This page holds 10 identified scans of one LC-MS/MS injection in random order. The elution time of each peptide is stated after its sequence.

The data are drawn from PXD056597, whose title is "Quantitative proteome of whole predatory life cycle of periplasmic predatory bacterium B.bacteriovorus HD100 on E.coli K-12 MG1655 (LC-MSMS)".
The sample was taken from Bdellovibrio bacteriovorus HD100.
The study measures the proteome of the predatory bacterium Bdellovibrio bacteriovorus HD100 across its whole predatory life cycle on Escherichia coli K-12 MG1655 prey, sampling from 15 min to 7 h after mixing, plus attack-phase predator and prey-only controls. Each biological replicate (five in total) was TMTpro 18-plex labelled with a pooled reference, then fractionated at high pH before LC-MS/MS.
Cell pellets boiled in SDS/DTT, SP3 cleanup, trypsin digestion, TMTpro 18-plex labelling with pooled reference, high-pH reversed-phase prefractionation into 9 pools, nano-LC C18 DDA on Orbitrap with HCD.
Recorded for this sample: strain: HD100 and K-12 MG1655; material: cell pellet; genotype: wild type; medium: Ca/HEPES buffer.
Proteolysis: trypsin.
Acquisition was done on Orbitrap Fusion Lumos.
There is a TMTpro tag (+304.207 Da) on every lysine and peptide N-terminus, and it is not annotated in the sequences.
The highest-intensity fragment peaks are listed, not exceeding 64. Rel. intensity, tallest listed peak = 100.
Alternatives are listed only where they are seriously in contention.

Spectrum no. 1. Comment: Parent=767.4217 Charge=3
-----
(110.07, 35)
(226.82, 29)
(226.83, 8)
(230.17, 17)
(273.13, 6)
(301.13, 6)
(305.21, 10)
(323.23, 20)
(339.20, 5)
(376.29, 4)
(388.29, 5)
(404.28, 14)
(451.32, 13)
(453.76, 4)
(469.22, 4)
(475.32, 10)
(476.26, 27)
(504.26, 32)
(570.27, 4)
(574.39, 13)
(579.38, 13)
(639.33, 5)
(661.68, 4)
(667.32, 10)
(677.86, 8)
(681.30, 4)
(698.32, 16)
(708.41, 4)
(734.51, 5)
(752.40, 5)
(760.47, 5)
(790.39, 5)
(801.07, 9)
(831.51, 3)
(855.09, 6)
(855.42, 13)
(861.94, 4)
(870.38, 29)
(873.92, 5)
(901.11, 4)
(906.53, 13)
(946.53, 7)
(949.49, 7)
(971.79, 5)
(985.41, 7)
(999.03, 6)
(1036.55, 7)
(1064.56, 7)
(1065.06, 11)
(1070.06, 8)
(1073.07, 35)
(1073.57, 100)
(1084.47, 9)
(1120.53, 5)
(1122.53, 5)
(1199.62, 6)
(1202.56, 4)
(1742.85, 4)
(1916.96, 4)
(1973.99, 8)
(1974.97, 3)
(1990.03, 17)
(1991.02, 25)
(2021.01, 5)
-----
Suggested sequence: VAVWADREYPTEGAK, probability 0.99
Peak annotations: 305.21: intact tag, 376.29: a_1, 404.28: b_1, 451.32: y_1, 453.76: y_6++, 475.32: b_2, 574.39: b_3, 579.38: y_3, 677.86: y_9++, 708.41: y_4, 760.47: b_4, 831.51: b_5, 855.42: y_12-NH3++, 906.53: y_6, 946.53: b_6
RT (min): 64.0

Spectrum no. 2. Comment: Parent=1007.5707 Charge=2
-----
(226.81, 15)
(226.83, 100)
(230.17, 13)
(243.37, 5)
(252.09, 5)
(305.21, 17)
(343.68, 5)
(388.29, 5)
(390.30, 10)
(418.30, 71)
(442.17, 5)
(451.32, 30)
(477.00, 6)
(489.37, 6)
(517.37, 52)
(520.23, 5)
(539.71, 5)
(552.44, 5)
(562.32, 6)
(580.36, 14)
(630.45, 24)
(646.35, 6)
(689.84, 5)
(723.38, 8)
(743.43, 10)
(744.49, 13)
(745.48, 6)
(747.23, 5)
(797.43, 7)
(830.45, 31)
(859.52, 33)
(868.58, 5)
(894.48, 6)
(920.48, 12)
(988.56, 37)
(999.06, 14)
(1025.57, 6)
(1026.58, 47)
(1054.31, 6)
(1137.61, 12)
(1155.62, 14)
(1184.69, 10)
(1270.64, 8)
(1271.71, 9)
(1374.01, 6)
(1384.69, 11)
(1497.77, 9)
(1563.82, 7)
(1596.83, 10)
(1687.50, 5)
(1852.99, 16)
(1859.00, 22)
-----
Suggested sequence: LVLNDEPVSYEK, probability 0.99
Peak annotations: 305.21: intact tag, 390.30: a_1, 418.30: b_1, 451.32: y_1, 489.37: a_2, 517.37: b_2, 580.36: y_2, 630.45: b_3, 743.43: y_3, 744.49: b_4, 830.45: y_4, 859.52: b_5, 988.56: b_6, 999.06: precursor-NH3++, 1026.58: y_6, 1137.61: y_7-H2O, 1155.62: y_7, 1184.69: b_8, 1270.64: y_8, 1271.71: b_9, 1384.69: y_9, 1497.77: y_10, 1563.82: b_11, 1596.83: y_11
RT (min): 71.5

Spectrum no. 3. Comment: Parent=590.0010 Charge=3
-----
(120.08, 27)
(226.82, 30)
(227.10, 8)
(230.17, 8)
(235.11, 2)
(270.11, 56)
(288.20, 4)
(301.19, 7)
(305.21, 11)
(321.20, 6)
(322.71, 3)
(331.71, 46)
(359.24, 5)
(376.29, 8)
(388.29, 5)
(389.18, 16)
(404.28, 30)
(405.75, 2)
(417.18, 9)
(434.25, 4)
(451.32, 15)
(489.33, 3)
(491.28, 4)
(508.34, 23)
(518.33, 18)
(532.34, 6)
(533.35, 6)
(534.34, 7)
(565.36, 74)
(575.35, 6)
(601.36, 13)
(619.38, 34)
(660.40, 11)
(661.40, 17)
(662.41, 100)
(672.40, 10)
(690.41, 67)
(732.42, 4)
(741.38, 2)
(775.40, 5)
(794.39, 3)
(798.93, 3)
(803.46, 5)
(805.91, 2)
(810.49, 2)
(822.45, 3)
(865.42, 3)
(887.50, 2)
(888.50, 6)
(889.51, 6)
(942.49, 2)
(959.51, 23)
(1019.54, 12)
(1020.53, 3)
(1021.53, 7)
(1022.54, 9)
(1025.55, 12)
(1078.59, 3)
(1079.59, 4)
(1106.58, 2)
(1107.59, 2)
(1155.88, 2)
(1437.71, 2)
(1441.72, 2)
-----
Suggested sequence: VNTAPGDFPGGK, probability 0.99
Peak annotations: 120.08: F immonium, 270.11: internal PGD, 305.21: intact tag, 331.71: y_4++, 376.29: a_1, 404.28: b_1, 417.18: internal PGDF, 451.32: y_1, 508.34: y_2, 518.33: b_2, 565.36: y_3, 601.36: b_3-H2O, 619.38: b_3, 662.41: y_4, 672.40: b_4-H2O, 690.41: b_4, 942.49: b_7-NH3, 959.51: b_7, 1078.59: y_8, 1079.59: y_8 isotope, 1106.58: b_8, 1107.59: b_8 isotope
RT (min): 56.9

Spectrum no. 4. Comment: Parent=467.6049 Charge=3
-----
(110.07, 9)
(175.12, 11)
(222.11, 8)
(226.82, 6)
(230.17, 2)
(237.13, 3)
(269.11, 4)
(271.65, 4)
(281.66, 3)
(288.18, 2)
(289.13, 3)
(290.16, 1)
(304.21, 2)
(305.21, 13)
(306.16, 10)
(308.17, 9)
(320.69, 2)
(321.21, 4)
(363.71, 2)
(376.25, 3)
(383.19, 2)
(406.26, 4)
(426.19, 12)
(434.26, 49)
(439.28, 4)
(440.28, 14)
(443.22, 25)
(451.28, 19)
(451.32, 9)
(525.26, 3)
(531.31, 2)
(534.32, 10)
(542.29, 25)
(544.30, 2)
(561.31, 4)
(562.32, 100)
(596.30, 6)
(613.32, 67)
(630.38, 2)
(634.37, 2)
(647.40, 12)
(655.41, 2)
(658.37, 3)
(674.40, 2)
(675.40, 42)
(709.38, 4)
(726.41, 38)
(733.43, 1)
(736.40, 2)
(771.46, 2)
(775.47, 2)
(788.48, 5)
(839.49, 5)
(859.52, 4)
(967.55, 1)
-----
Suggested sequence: EQILAVHMR, probability 0.99
Peak annotations: 110.07: H immonium, 175.12: y_1, 222.11: y_3++, 237.13: internal VH, 269.11: internal HM, 271.65: y_4++, 289.13: y_2-NH3, 305.21: intact tag, 306.16: y_2, 308.17: internal AVH, 363.71: y_6++, 406.26: a_1, 426.19: y_3-NH3, 434.26: b_1, 443.22: y_3, 525.26: y_4-NH3, 534.32: a_2, 542.29: y_4, 544.30: b_2-H2O, 562.32: b_2, 596.30: y_5-NH3, 613.32: y_5, 647.40: a_3, 658.37: b_3-NH3, 675.40: b_3, 709.38: y_6-NH3, 726.41: y_6, 771.46: b_4-NH3, 788.48: b_4, 839.49: y_7, 859.52: b_5, 967.55: y_8
RT (min): 56.5

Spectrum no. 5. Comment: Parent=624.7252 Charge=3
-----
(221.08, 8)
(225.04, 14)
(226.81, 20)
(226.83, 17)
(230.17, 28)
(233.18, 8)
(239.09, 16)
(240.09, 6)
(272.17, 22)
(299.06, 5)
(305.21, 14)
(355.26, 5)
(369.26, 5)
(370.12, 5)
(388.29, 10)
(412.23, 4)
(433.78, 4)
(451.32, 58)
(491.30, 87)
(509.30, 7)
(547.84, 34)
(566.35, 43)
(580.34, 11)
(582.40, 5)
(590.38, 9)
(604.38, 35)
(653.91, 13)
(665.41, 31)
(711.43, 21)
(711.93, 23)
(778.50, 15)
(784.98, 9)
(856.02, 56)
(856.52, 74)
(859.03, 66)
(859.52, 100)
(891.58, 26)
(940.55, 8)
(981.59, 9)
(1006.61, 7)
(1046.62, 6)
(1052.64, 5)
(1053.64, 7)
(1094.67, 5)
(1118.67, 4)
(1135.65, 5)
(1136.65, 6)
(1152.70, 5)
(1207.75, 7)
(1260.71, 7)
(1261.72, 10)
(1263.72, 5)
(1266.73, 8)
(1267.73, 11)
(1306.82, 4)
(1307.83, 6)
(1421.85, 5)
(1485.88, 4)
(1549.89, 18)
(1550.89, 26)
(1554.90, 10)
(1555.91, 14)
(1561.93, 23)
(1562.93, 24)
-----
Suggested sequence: KEDLLVDK, probability 0.99
Peak annotations: 305.21: intact tag, 369.26: b_1++, 433.78: b_2++, 451.32: y_1, 491.30: b_3++, 547.84: b_4++, 566.35: y_2, 604.38: b_5++, 653.91: b_6++, 665.41: y_3, 711.43: b_7++, 711.93: b_7++ isotope, 778.50: y_4, 891.58: y_5, 981.59: b_3, 1006.61: y_6, 1094.67: b_4, 1135.65: y_7, 1136.65: y_7 isotope, 1207.75: b_5, 1306.82: b_6, 1307.83: b_6 isotope, 1421.85: b_7
RT (min): 62.0

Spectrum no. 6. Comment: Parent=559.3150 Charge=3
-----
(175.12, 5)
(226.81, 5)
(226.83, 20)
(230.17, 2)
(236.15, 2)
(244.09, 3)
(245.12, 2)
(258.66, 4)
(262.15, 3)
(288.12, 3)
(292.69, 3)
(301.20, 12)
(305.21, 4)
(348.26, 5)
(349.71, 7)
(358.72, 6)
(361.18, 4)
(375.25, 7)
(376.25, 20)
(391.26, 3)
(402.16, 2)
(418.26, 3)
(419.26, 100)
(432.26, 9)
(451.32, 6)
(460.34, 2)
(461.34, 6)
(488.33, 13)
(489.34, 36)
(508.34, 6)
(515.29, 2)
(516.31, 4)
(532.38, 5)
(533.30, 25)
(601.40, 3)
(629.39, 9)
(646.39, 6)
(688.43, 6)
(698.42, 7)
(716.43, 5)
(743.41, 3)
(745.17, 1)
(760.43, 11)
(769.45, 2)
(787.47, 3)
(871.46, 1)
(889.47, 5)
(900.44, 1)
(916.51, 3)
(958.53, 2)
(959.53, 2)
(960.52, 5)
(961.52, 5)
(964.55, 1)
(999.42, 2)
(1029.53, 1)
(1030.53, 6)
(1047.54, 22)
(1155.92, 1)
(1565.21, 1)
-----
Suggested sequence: NPISAENITGLSR, probability 0.99
Peak annotations: 175.12: y_1, 244.09: internal EN, 245.12: y_2-NH3, 262.15: y_2, 288.12: internal SAE, 305.21: intact tag, 391.26: a_1, 402.16: internal SAEN, 419.26: b_1, 432.26: y_4, 515.29: y_5-H2O, 516.31: b_2, 533.30: y_5, 601.40: a_3, 629.39: b_3, 646.39: y_6, 688.43: a_4, 698.42: b_4-H2O, 716.43: b_4, 743.41: y_7-NH3, 760.43: y_7, 769.45: b_5-H2O, 787.47: b_5, 871.46: y_8-H2O, 889.47: y_8, 916.51: b_6, 960.52: y_9, 961.52: y_9 isotope, 1029.53: y_10-H2O, 1047.54: y_10
RT (min): 63.3

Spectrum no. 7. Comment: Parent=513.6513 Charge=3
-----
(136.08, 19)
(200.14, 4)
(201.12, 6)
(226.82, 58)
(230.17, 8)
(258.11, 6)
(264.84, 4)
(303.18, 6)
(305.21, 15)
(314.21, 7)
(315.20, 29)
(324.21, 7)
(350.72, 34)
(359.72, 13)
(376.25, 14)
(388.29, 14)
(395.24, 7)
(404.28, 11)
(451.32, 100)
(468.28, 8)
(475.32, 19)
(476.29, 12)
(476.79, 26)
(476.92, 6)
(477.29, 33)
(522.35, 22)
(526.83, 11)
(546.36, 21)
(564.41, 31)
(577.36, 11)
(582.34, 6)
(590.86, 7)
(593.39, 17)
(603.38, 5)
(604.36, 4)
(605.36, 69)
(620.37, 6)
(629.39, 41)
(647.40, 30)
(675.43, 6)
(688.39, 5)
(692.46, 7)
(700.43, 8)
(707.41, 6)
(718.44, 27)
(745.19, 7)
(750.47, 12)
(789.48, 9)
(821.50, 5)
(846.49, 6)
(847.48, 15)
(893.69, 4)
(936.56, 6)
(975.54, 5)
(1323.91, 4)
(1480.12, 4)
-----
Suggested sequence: AVATAAGELK, probability 0.99
Peak annotations: 258.11: internal AGE, 305.21: intact tag, 376.25: b_1, 451.32: y_1, 475.32: b_2, 546.36: b_3, 564.41: y_2, 582.34: y_9++, 629.39: b_4-H2O, 647.40: b_4, 675.43: y_3-H2O, 700.43: b_5-H2O, 718.44: b_5, 750.47: y_4, 789.48: b_6, 821.50: y_5, 846.49: b_7, 975.54: b_8
RT (min): 59.0

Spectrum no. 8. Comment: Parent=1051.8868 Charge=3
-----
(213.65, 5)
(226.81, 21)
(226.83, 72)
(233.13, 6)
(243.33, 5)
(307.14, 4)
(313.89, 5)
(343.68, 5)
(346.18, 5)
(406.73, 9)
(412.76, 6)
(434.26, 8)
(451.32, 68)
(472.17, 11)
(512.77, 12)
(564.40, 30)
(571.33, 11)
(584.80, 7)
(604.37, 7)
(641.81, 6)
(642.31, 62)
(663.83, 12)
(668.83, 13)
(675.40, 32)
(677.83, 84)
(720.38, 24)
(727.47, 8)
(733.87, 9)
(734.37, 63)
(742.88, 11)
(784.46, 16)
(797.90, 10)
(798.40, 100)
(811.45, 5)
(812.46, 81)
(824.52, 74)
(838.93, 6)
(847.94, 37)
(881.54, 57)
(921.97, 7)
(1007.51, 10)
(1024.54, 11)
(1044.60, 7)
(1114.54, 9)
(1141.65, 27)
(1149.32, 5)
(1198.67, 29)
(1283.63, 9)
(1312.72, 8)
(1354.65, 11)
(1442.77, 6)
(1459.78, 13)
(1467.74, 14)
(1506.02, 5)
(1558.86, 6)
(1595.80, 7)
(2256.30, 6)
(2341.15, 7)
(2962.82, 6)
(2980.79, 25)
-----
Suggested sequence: ELGAHPDSGDAIQVFNGPYGPYIK, probability 0.99
Peak annotations: 406.73: b_5++, 412.76: y_4++, 434.26: b_1, 451.32: y_1, 472.17: internal PDSGD, 512.77: b_7++, 564.40: y_2, 571.33: y_7++, 584.80: b_9++, 604.37: b_3, 642.31: b_10++, 668.83: b_11-H2O++, 675.40: b_4, 677.83: b_11++, 727.47: y_3, 734.37: b_12++, 784.46: a_5, 798.40: b_13++, 812.46: b_5, 824.52: y_4, 838.93: b_14-H2O++, 847.94: b_14++, 881.54: y_5, 1024.54: b_7, 1044.60: y_6, 1141.65: y_7, 1198.67: y_8, 1283.63: b_10, 1312.72: y_9, 1354.65: b_11, 1442.77: y_10-NH3, 1459.78: y_10, 1467.74: b_12, 1558.86: y_11, 1595.80: b_13
RT (min): 80.2

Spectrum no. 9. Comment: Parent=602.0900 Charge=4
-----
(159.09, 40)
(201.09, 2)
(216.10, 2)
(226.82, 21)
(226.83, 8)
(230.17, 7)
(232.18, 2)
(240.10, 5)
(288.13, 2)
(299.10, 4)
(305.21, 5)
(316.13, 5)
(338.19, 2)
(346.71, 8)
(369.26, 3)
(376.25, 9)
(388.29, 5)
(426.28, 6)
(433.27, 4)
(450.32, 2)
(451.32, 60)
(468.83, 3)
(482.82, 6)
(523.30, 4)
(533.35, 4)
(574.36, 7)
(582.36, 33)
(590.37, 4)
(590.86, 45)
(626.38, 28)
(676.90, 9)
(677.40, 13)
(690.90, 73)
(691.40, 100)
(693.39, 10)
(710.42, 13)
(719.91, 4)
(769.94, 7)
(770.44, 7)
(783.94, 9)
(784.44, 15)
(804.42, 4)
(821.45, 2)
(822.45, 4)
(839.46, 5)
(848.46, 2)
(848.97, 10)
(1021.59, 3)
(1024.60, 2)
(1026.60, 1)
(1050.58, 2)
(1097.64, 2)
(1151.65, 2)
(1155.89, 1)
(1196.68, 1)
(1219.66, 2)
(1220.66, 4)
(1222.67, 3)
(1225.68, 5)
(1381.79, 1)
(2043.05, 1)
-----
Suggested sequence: KGGLTDAEWEQMK, probability 0.99
Peak annotations: 159.09: W immonium, 201.09: internal AE, 288.13: internal EW-CO, 305.21: intact tag, 316.13: internal EW, 369.26: b_1++, 426.28: b_3++, 451.32: y_1, 482.82: b_4++, 533.35: b_5++, 582.36: y_2, 590.86: b_6++, 626.38: b_7++, 690.90: b_8++, 691.40: b_8++ isotope, 693.39: y_3-NH3, 710.42: y_3, 783.94: b_9++, 784.44: b_9++ isotope, 821.45: y_4-H2O, 839.46: y_4, 848.46: b_10++
RT (min): 65.7

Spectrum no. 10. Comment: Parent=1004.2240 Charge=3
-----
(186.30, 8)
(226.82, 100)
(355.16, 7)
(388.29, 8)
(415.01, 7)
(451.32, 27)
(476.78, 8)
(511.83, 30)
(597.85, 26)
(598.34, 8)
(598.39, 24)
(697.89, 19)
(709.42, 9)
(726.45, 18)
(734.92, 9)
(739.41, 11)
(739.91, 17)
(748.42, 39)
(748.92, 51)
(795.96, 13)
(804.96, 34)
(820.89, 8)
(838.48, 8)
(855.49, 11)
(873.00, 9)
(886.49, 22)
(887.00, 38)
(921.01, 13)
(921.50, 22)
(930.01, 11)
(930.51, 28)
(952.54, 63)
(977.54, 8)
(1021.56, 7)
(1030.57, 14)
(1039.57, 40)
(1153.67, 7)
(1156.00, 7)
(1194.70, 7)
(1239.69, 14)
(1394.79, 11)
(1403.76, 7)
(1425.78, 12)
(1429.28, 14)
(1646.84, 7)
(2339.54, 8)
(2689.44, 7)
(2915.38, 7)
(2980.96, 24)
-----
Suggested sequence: GIKDGDAETLYSLSPEQFK, probability 0.99
Peak annotations: 355.16: internal PEQ, 451.32: y_1, 476.78: y_5++, 511.83: b_4++, 597.85: b_6++, 598.39: y_2, 697.89: b_8++, 709.42: y_3-NH3, 726.45: y_3, 739.41: b_9-H2O++, 739.91: b_9-NH3++, 748.42: b_9++, 748.92: b_9++ isotope, 795.96: b_10-H2O++, 804.96: b_10++, 855.49: y_4, 886.49: b_11++, 887.00: b_11++ isotope, 921.01: b_12-H2O++, 921.50: b_12-NH3++, 930.01: b_12++, 952.54: y_5, 977.54: b_13-H2O++, 1021.56: y_6-H2O, 1039.57: y_6, 1194.70: b_6, 1239.69: y_8, 1394.79: b_8
RT (min): 78.5